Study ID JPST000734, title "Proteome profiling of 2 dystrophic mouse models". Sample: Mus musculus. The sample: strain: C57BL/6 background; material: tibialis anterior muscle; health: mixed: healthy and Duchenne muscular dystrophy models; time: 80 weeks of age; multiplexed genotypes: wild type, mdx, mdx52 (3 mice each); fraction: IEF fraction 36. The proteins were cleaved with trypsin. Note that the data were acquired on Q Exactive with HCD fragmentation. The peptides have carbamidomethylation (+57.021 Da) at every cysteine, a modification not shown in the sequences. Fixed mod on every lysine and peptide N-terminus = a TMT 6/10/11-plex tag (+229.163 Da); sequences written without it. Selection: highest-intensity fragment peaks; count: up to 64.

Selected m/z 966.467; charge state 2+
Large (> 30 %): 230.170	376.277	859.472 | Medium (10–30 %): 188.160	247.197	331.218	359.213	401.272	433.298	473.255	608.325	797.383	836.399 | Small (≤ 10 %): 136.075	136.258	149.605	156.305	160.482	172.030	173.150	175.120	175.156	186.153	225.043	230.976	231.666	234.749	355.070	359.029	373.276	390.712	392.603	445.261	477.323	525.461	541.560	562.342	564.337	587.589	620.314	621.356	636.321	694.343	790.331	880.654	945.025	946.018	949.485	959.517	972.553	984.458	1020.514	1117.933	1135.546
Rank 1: ENYGE[Methyl]LADCCTK
Confidence in the match: 0.90
Other candidates: n/a
PTMs: methylation on E5
Molecular formula: C75[13C]8H132N18[15N]2O28S2
Calculated monoisotopic mass: 1930.9170 Da
Intensity explained: 50%
Backbone bonds with an ion: 9 of 11
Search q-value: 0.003
Protein's organism: Mus musculus
Observed mass: 1930.919 Da
Identified fragments: 230.170 cleaved tag, 376.277 y1, 473.255 b2, 359.213 b1, 331.218 a1, 797.383 y4, 608.325 a3, 836.399 b5, 949.485 b6, 477.323 y2, 1020.514 b7, 1135.546 b8, 636.321 b3, 445.261 a2, 136.075 immonium Y